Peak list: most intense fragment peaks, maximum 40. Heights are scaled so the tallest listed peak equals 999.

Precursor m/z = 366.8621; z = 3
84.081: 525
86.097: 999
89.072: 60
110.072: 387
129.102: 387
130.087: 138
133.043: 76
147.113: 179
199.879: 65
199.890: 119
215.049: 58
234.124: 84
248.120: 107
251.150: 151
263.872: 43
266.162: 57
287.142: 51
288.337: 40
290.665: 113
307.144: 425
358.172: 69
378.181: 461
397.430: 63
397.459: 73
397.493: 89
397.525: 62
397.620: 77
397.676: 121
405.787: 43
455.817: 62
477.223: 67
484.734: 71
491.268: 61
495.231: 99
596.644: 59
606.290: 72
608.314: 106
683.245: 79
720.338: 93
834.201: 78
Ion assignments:
| m/z | ion |
|---|---|
| 147.113 | y1 |
| 307.144 | y2 |
| 378.181 | y3 |
| 491.268 | y4 |
| 606.290 | y5 |
| 720.338 | y6 |
| 251.150 | b2 |
| 608.314 | b5 |
| 129.102 | y1-18 |
| 130.087 | y1-17 |
| 484.734 | y8-17^2 |
| 266.162 | internal HK |
| 358.172 | internal KND |
| 495.231 | internal HKND |
| 84.081 | Imm-K-17 |
| 86.097 | Imm-L/I |
| 110.072 | Imm-H |
| 133.043 | Imm-C(cam) |
Possible peptides:
#1 LHKNDLAC[+57.0215]K, very strong
Monoisotopic mass: 1097.5652 Da
Mass error: -0.6 ppm
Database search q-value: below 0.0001
Protein match: Acetyltransferase, GNAT family (FUT82_06915, A0A0B7H1L2)
Residues: 10-18
Measured neutral mass: 1097.564 Da
Residues whose order the peaks leave open: L1-H2

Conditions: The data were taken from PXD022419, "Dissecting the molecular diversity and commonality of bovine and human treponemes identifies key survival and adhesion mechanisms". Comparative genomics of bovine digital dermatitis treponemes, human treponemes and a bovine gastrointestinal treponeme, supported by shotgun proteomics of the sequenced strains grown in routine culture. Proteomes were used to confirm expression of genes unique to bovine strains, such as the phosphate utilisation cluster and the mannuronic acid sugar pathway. Conditions of this sample: organism: Treponema phagedenis; material: cell pellet. Proteolysis: trypsin. Instrument used: Q Exactive.